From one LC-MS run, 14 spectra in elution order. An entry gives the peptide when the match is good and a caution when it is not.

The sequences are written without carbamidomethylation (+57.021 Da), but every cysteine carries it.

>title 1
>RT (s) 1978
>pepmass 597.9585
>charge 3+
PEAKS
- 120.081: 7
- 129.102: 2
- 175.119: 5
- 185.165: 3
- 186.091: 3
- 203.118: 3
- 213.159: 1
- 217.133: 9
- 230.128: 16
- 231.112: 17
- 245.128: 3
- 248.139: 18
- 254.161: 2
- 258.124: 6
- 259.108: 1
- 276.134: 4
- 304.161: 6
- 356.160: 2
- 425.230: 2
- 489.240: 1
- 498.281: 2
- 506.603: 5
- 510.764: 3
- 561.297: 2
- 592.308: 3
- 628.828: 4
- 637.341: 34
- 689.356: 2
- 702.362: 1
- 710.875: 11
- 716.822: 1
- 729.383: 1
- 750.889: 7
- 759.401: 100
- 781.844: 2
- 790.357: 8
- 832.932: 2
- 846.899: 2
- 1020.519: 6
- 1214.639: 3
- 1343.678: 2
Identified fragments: 120.081 is imm(F), 175.119 is y1+, 185.165 is a2+, 213.159 is b2+, 489.240 is y4+, 716.822 is y12++, 781.844 is y13-NH3++, 790.357 is y13++, 846.899 is y14++
ID: VLFSREEGQQQ[+0.9840]GEQR (0.25) / VLFSREEGQ[+0.9840]QQGEQR (0.20) / VLFSREEGQQ[+0.9840]QGEQR (0.20) / VLFSREEGQQQGEQ[+0.9840]R (0.15)

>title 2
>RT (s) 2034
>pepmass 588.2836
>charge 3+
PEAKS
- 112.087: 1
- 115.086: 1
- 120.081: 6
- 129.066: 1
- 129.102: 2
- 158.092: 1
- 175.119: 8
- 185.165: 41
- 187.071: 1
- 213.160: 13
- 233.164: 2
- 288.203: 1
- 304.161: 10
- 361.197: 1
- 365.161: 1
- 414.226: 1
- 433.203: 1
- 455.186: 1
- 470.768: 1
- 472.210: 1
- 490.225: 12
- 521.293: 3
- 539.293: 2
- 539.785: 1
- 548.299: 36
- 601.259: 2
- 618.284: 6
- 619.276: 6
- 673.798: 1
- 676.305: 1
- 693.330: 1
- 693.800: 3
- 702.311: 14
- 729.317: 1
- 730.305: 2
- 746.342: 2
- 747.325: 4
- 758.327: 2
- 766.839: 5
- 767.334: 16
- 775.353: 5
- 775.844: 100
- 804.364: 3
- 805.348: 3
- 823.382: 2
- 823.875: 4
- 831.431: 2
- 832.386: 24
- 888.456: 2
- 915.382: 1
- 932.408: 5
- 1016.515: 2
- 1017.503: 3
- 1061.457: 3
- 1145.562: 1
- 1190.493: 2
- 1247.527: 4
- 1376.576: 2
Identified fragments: 112.087 is imm(R-NH3), 120.081 is imm(F), 158.092 is y1-NH3+, 175.119 is y1+, 185.165 is a2+, 187.071 is EG internal, 213.160 is b2+, 304.161 is y2+, 361.197 is FGR internal, 365.161 is y6-H2O++, 433.203 is y3+, 472.210 is y4-H2O+, 490.225 is y4+, 601.259 is y5-NH3+, 618.284 is y5+, 673.798 is y11++, 693.800 is y12-NH3++, 702.311 is y12++, 729.317 is y6-H2O+, 730.305 is y6-NH3+, 747.325 is y6+, 766.839 is y13-H2O++, 767.334 is y13-NH3++, 775.844 is y13++, 823.382 is y14-H2O++, 823.875 is y14-NH3++, 831.431 is b7+, 832.386 is y14++, 888.456 is b8+, 915.382 is y8-NH3+, 932.408 is y8+, 1016.515 is b9+, 1061.457 is y9+, 1145.562 is b10+, 1190.493 is y10+
ID: VLFGREEGQQ[+0.9840]QGEER (0.85) / VLFGREEGQQQ[+0.9840]GEER (0.10) / VLFGREEGQ[+0.9840]QQGEER (0.05)
Precursor error: +0.4 ppm; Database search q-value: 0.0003

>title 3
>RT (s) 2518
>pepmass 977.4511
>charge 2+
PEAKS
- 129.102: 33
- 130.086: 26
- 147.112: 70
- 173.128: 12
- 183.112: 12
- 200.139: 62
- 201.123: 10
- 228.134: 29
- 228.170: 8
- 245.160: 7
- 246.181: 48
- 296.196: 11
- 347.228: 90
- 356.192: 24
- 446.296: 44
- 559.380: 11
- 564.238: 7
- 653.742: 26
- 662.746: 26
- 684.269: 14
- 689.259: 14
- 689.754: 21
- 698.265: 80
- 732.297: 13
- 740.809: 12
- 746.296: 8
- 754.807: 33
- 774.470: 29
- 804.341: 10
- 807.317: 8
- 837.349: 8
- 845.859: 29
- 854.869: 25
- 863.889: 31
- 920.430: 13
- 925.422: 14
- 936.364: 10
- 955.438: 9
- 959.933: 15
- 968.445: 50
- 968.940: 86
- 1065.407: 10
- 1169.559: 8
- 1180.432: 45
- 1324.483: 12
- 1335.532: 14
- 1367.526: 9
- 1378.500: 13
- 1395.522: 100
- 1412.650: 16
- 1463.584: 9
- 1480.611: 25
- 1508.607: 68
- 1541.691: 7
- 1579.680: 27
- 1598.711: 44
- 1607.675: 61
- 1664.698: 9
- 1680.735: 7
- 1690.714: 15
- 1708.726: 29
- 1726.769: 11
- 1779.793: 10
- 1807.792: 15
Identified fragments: 129.102 is y1-H2O+, 130.086 is y1-NH3+, 147.112 is y1+, 173.128 is VT-CO internal, 183.112 is VT-H2O internal, 200.139 is a2+, 201.123 is VT internal, 228.134 is b2+, 228.170 is y2-H2O+, 246.181 is y2+, 347.228 is y3+, 356.192 is b3+, 446.296 is y4+, 559.380 is y5+, 774.470 is y8+, 807.317 is b7+, 863.889 is y16++, 920.430 is y17++, 936.364 is b8+, 968.445 is prec-H2O++, 968.940 is prec-NH3++, 1065.407 is b9+, 1180.432 is b10+, 1324.483 is b12+, 1367.526 is a13+, 1378.500 is b13-NH3+, 1395.522 is b13+, 1412.650 is y13+, 1480.611 is a14+, 1508.607 is b14+, 1541.691 is y14+, 1579.680 is a15+, 1598.711 is y15+, 1607.675 is b15+, 1680.735 is a16+, 1690.714 is b16-H2O+, 1708.726 is b16+, 1726.769 is y16+, 1779.793 is a17+, 1807.792 is b17+
ID: NLQGENEEEDSGAIVTVK and a sodium ion in place of a proton (+21.982 Da), position not fixed by the fragments (0.90)
Source protein: Glycinin G2 (GY2, P04405); Organism: Glycine max

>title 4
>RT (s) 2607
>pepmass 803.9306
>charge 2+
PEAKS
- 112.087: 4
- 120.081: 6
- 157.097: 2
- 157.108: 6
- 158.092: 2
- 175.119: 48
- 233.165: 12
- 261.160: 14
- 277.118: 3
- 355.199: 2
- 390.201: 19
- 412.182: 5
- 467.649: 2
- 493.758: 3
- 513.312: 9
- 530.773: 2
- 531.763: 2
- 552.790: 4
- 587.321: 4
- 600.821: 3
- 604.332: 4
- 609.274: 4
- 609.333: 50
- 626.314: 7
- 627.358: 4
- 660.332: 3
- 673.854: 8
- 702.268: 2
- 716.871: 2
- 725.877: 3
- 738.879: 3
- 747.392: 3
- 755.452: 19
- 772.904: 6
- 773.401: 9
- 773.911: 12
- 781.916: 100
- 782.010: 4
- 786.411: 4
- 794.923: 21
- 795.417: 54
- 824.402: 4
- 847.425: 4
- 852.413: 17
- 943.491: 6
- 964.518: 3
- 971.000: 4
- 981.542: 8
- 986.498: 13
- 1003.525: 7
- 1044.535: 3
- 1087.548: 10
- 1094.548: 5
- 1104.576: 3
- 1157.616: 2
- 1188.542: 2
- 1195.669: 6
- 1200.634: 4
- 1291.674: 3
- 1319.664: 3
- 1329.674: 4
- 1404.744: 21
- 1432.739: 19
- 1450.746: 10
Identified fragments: 112.087 is imm(R-NH3), 120.081 is imm(F), 157.108 is y1-H2O+, 158.092 is y1-NH3+, 175.119 is y1+, 233.165 is a2+, 261.160 is b2+, 277.118 is FE internal, 390.201 is b3+, 493.758 is y8-NH3++, 513.312 is y4+, 552.790 is y9++, 600.821 is y10-NH3++, 604.332 is b5+, 609.333 is y10++, 627.358 is y5+, 660.332 is b11++, 673.854 is y11++, 716.871 is b12++, 738.879 is y12-NH3++, 747.392 is y12++, 755.452 is y6+, 794.923 is prec-H2O++, 795.417 is prec-NH3++, 852.413 is b7+, 986.498 is y8-NH3+, 1003.525 is y8+, 1087.548 is y9-NH3+, 1094.548 is b9+, 1104.576 is y9+, 1200.634 is y10-NH3+, 1319.664 is b11+, 1329.674 is y11-NH3+, 1404.744 is a12+, 1432.739 is b12+
ID: LFEITPEKNPQLR with a sodium ion in place of a proton (+21.982 Da) (unlocalised) (0.90)

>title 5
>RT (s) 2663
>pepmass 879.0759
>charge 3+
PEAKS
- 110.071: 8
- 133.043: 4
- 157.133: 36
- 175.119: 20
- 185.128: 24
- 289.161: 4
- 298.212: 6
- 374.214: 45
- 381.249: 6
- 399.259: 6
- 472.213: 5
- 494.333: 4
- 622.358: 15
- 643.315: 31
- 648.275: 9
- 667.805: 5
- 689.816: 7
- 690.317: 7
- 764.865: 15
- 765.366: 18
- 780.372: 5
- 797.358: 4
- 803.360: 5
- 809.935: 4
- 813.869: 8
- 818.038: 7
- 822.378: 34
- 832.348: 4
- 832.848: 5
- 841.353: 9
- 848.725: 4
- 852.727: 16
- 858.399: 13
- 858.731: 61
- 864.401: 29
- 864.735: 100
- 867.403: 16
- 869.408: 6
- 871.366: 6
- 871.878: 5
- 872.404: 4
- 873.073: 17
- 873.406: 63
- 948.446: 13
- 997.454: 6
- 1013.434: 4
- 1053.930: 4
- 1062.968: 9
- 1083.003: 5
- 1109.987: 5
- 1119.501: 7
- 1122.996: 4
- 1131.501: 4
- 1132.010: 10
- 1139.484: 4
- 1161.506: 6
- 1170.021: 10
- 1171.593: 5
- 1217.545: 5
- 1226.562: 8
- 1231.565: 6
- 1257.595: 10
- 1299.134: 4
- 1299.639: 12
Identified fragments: 110.071 is imm(H), 157.133 is a2+, 175.119 is y1+, 185.128 is b2+, 298.212 is b3+, 374.214 is y3+, 381.249 is b4-H2O+, 399.259 is b4+, 472.213 is y4-NH3+, 494.333 is b5-H2O+, 643.315 is y6+, 689.816 is b12++, 690.317 is b12++ 13C, 764.865 is y13++, 765.366 is y13++ 13C, 780.372 is y7+, 813.869 is y14-NH3++, 822.378 is y14++, 871.878 is b15++, 873.073 is prec-H2O+++, 873.406 is prec-NH3+++, 1053.930 is y18-NH3++, 1109.987 is y19-H2O++, 1122.996 is b20-NH3++, 1131.501 is b20++, 1132.010 is b20++ 13C, 1217.545 is y21-NH3++, 1257.595 is y11+
ID: AILTLVNNDDRDSYNLHPGDAQR and a calcium ion in place of two protons (+37.947 Da), position not fixed by the fragments (0.90)

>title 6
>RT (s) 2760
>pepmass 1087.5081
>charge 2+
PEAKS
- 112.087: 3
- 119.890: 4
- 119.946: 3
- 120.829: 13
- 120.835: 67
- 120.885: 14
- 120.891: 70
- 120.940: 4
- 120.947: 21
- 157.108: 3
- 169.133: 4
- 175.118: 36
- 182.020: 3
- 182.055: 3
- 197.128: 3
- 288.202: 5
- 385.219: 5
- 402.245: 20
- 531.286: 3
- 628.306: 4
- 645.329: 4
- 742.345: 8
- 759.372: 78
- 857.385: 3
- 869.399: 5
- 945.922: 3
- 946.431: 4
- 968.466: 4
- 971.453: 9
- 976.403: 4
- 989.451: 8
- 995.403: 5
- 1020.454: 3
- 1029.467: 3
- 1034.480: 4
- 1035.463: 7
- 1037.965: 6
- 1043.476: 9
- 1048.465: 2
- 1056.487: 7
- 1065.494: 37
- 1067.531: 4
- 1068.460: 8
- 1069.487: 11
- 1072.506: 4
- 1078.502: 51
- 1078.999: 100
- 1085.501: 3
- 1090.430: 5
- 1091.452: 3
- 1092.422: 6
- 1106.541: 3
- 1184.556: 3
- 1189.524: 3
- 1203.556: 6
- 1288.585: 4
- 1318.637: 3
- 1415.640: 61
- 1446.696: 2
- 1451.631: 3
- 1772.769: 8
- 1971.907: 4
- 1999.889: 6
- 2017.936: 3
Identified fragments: no ion series assigned
ID: no reliable match

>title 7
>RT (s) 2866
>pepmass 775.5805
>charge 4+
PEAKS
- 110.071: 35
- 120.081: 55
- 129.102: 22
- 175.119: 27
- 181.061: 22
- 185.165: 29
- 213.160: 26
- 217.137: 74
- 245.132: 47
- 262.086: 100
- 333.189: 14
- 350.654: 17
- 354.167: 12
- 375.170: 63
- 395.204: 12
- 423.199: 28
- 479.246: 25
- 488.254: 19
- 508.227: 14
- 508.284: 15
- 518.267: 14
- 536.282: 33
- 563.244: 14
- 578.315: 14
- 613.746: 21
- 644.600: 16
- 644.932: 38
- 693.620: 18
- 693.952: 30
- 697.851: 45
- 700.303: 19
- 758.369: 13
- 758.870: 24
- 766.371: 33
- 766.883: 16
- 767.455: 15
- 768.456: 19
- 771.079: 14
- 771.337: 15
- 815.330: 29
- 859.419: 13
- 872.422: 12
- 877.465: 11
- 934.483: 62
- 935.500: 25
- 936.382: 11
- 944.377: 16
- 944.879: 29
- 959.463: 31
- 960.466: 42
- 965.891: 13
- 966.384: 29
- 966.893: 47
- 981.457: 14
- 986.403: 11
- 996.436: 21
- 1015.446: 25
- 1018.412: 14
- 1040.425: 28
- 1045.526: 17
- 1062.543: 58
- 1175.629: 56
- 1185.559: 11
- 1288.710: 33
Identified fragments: 110.071 is imm(H), 120.081 is imm(F), 175.119 is y1+, 185.165 is a2+, 213.160 is b2+, 333.189 is y3+, 350.654 is y6++, 508.227 is y9++, 563.244 is y5+, 700.303 is y6+, 771.079 is prec-H2O++++, 815.330 is y7+, 986.403 is b17++, 1015.446 is y9+, 1185.559 is y11+
ID: LVFCPQQAEDDKCGDIGISIDHDDGTR, carrying a calcium ion in place of two protons (+37.947 Da) at an undetermined site (0.40)

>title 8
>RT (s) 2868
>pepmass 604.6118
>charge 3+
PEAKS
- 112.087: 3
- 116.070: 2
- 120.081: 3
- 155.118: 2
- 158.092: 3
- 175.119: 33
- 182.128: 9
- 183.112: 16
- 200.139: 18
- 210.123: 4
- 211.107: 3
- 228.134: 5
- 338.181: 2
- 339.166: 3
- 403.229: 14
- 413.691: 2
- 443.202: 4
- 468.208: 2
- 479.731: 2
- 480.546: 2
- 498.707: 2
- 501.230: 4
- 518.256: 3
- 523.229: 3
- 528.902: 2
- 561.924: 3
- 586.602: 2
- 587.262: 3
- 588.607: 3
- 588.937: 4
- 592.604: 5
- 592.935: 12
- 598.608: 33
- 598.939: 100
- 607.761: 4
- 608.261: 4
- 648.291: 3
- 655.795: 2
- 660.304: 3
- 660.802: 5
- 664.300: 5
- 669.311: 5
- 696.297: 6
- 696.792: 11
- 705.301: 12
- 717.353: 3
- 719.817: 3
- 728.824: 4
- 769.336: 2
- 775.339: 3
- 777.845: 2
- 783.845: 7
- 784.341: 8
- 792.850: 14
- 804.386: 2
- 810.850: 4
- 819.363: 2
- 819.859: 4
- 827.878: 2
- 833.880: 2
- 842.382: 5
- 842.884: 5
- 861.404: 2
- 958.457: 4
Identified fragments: no ion series assigned
ID: unassigned

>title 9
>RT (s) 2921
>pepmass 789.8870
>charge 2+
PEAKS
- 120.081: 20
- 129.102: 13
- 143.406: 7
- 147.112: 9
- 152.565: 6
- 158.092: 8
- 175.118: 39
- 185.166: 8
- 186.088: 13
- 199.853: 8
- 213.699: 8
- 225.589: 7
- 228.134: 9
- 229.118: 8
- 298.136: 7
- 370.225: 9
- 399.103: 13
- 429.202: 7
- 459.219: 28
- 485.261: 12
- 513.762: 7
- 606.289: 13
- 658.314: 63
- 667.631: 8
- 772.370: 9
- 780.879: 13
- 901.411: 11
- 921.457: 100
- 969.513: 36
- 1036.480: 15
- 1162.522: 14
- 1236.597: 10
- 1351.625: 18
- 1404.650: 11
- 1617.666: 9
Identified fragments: 120.081 is imm(F), 158.092 is y1-NH3+, 175.118 is y1+, 228.134 is NI internal, 658.314 is b6+, 780.879 is prec-H2O++, 901.411 is b8+, 921.457 is y7+, 1036.480 is y8+, 1162.522 is b10+, 1236.597 is y10+, 1351.625 is y11+, 1404.650 is b12+
ID: ARDTVDGWFNIER (0.99)
Precursor error: +0.5 ppm; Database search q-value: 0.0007

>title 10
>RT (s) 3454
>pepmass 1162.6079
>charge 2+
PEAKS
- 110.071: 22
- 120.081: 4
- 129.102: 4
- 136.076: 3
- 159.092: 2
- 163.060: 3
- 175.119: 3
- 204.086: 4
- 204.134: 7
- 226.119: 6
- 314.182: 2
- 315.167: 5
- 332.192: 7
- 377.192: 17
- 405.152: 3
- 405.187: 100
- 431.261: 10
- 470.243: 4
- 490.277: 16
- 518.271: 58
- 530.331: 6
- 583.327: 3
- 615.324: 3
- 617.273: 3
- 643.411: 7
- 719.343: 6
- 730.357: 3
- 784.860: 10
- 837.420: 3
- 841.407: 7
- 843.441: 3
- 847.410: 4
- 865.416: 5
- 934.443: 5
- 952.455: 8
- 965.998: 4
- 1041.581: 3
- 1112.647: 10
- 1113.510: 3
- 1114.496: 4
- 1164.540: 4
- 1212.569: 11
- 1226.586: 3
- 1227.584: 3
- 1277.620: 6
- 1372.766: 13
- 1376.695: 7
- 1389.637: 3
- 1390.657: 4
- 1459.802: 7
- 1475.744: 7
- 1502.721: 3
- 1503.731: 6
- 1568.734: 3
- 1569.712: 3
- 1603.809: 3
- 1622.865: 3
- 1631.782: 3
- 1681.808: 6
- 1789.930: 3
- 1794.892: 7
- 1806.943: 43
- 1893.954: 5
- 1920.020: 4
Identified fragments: 110.071 is imm(H), 129.102 is y1-H2O+, 136.076 is imm(Y), 204.134 is y2+, 226.119 is PQ internal, 314.182 is y3-H2O+, 315.167 is y3-NH3+, 332.192 is y3+, 377.192 is a4+, 405.187 is b4+, 431.261 is y4+, 470.243 is PQMI internal, 490.277 is a5+, 518.271 is b5+, 530.331 is y5+, 583.327 is PQMII internal, 615.324 is b6+, 617.273 is PYPQM internal, 643.411 is y6+, 719.343 is b13++, 730.357 is PYPQMI internal, 784.860 is b14++, 837.420 is a8+, 841.407 is b15++, 847.410 is b8-H2O+, 865.416 is b8+, 934.443 is b9-H2O+, 952.455 is b9+, 1112.647 is y10+, 1212.569 is b11+, 1372.766 is y12+, 1459.802 is y13+, 1568.734 is b14+, 1622.865 is y14+, 1681.808 is b15+, 1789.930 is y16-NH3+, 1794.892 is b16+, 1806.943 is y16+, 1893.954 is b17+, 1920.020 is y17+
ID: N[-17.0265]GLHLPSYSPYPQMIIVVQGK (0.70)

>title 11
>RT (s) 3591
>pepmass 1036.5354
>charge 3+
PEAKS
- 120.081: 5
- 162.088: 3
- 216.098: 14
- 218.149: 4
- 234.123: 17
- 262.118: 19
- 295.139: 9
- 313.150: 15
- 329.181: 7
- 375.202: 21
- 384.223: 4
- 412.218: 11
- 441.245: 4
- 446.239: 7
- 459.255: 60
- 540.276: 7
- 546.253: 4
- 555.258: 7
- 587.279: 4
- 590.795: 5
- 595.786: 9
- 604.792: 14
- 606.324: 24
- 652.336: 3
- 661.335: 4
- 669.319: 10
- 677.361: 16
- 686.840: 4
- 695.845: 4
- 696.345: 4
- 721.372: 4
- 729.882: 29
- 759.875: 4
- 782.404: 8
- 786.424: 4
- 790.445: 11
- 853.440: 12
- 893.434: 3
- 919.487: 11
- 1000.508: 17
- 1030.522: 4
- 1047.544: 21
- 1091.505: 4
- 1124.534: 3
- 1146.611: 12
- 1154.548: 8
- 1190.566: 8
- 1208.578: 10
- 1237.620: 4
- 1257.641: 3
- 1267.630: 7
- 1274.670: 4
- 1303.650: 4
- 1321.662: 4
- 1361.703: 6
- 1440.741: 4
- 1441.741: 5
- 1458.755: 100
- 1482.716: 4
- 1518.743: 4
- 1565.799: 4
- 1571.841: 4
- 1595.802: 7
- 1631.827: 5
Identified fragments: 120.081 is imm(F), 216.098 is SQ internal, 218.149 is y2+, 234.123 is a2+, 262.118 is b2+, 295.139 is PSQ-H2O internal, 313.150 is PSQ internal, 329.181 is ISQ internal, 375.202 is b3+, 412.218 is PSQV internal, 441.245 is y5-H2O+, 446.239 is b4+, 459.255 is y5+, 540.276 is PSQVQ internal, 546.253 is b9-H2O++, 555.258 is b9++, 595.786 is b10-H2O++, 604.792 is b10++, 606.324 is y6+, 652.336 is b11-H2O++, 661.335 is b11++, 669.319 is PSQVQE internal, 677.361 is y7+, 695.845 is b12-H2O++, 696.345 is b12-H2O++ 13C, 721.372 is y14-NH3++, 729.882 is y14++, 759.875 is b13-H2O++, 786.424 is y15++, 790.445 is y8+, 919.487 is y9+, 1030.522 is prec-H2O+++, 1047.544 is y10+, 1091.505 is b9-H2O+, 1146.611 is y11+, 1190.566 is b10-H2O+, 1208.578 is b10+, 1257.641 is y12-NH3+, 1274.670 is y12+, 1303.650 is b11-H2O+, 1321.662 is b11+, 1361.703 is y13+, 1440.741 is y14-H2O+, 1441.741 is y14-NH3+, 1458.755 is y14+, 1518.743 is b13-H2O+, 1571.841 is y15+, 1631.827 is b14-H2O+
ID: NFLAGSK[+162.0528]DNVISQIPSQVQELAFPGSAK (0.90)
Precursor error: +0.7 ppm; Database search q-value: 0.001

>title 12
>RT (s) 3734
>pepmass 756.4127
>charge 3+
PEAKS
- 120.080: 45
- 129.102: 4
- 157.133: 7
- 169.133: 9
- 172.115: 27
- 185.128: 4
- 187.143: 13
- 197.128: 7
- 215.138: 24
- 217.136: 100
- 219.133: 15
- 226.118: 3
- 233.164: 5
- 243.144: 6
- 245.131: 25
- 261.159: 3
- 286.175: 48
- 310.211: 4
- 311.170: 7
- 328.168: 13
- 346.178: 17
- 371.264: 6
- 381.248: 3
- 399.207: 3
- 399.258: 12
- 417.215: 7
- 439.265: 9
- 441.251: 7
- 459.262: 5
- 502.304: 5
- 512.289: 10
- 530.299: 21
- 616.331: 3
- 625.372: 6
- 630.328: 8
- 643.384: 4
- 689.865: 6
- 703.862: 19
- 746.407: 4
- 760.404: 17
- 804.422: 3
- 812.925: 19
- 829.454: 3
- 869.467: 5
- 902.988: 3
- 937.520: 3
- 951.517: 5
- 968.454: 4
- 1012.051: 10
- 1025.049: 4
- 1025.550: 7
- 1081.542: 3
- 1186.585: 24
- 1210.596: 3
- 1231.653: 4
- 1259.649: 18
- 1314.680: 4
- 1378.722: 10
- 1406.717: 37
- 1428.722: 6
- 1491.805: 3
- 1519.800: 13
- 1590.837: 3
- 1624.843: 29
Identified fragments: 120.080 is imm(F), 157.133 is LA-CO internal, 169.133 is PV-CO internal, 185.128 is LA internal, 187.143 is IT-CO internal, 197.128 is PV internal, 215.138 is IT internal, 217.136 is a2+, 219.133 is y2+, 233.164 is FL-CO internal, 243.144 is NK internal, 245.131 is b2+, 261.159 is FL internal, 286.175 is TLA internal, 310.211 is IPV internal, 311.170 is PVN internal, 328.168 is b3-H2O+, 346.178 is b3+, 381.248 is AIPV internal, 399.258 is ITLA internal, 439.265 is PVNK internal, 441.251 is b4-H2O+, 459.262 is b4+, 502.304 is a5+, 512.289 is b5-H2O+, 530.299 is b5+, 625.372 is b6-H2O+, 643.384 is b6+, 812.925 is y14++, 869.467 is y15++, 951.517 is b17++, 1012.051 is y18++, 1025.049 is b18++, 1025.550 is b18++ 13C, 1186.585 is y10+, 1314.680 is y11+, 1428.722 is y12+, 1624.843 is y14+
ID: MITLAIPVNKPGRFESFFLS (0.99)
Precursor error: -0.9 ppm; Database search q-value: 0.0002

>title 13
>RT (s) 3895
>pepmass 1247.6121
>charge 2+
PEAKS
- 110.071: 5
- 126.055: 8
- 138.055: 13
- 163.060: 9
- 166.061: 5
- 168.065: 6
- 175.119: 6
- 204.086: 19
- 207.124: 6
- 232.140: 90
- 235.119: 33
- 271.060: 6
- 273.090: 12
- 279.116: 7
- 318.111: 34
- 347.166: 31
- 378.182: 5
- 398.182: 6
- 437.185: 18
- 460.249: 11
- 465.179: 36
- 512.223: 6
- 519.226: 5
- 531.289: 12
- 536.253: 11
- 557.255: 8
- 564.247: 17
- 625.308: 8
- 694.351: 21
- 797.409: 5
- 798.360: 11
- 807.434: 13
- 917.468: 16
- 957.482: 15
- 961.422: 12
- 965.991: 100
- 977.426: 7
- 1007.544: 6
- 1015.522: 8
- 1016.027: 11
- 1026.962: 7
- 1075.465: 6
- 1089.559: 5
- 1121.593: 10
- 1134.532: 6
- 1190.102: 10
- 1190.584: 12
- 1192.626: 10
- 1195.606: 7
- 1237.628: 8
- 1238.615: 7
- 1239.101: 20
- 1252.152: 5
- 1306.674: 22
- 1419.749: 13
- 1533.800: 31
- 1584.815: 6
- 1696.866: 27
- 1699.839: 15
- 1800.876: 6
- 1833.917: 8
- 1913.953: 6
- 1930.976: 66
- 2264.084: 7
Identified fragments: 110.071 is imm(H), 175.119 is y1+, 207.124 is PH-CO internal, 232.140 is y2+, 235.119 is PH internal, 279.116 is MF internal, 318.111 is b3+, 347.166 is y3+, 378.182 is MFV internal, 398.182 is PHY internal, 437.185 is a4+, 460.249 is y4+, 465.179 is b4+, 512.223 is PHYN internal, 531.289 is y5+, 536.253 is a5+, 564.247 is b5+, 625.308 is PHYNL internal, 694.351 is y6+, 798.360 is b7+, 807.434 is y7+, 917.468 is y16++, 957.482 is y17-NH3++, 961.422 is b8+, 965.991 is y17++, 1007.544 is y9+, 1015.522 is y18++, 1016.027 is y18++ 13C, 1075.465 is b9+, 1121.593 is y10+, 1190.102 is y21++, 1192.626 is y11+, 1238.615 is prec-H2O++, 1239.101 is prec-NH3++, 1306.674 is y12+, 1419.749 is y13+, 1533.800 is y14+, 1696.866 is y15+, 1800.876 is b16+, 1833.917 is y16+, 1913.953 is y17-NH3+, 1930.976 is y17+
ID: N[+0.9840]AMFVPHYNLNANSIIYALN[+0.9840]GR (0.95)
Precursor error: -0.6 ppm; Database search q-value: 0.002

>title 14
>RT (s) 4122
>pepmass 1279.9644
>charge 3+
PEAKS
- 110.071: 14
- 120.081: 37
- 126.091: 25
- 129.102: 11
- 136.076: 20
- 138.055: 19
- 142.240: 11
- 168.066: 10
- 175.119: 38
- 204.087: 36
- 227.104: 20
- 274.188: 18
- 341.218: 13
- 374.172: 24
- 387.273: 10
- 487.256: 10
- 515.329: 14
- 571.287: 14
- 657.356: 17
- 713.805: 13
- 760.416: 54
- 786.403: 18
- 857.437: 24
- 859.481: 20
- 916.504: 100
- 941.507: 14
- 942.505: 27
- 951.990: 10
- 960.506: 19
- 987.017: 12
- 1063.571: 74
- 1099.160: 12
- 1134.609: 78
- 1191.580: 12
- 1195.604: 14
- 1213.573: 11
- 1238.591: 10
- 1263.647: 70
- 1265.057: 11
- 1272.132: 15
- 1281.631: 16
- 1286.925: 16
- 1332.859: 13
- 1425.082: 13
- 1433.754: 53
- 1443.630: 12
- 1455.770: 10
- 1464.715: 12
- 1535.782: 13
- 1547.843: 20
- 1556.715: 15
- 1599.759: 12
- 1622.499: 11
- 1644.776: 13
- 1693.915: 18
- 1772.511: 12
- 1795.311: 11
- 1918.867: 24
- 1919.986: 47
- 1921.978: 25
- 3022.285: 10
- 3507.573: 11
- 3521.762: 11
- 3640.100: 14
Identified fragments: 120.081 is imm(F), 126.091 is imm(K(ac)-NH3), 175.119 is y1+, 227.104 is PE internal, 274.188 is y2+, 341.218 is NIL internal, 374.172 is PEF internal, 387.273 is y3+, 487.256 is PEFL internal, 515.329 is y4+, 571.287 is b5+, 657.356 is PEFLK[+42.0106] internal, 713.805 is b13-NH3++, 760.416 is y6+, 786.403 is PEFLK[+42.0106]E internal, 859.481 is y7+, 916.504 is y8+, 951.990 is y16-NH3++, 960.506 is y16++, 987.017 is y17-H2O++, 1063.571 is y9+, 1134.609 is y10+, 1263.647 is y11+, 1433.754 is y12+, 1443.630 is b13+, 1556.715 is b14+, 1693.915 is y14+, 1918.867 is b18+, 1919.986 is y16+
ID: GKQQEEENEGSNILSGFAPEFLK[+42.0106]EAFGVNMQIVR (0.40)

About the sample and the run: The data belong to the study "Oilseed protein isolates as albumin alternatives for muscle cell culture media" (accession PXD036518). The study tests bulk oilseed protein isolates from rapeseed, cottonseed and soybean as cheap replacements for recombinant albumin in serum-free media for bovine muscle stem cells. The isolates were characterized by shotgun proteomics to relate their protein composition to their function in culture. Sample conditions: organism: Glycine max; material: soybean protein isolate; extract: alkaline extraction, acid precipitation, soluble at pH 7.2, ultrafiltration 3 kDa. Digestion enzyme: trypsin. Acquisition: HCD on Orbitrap Exploris 480.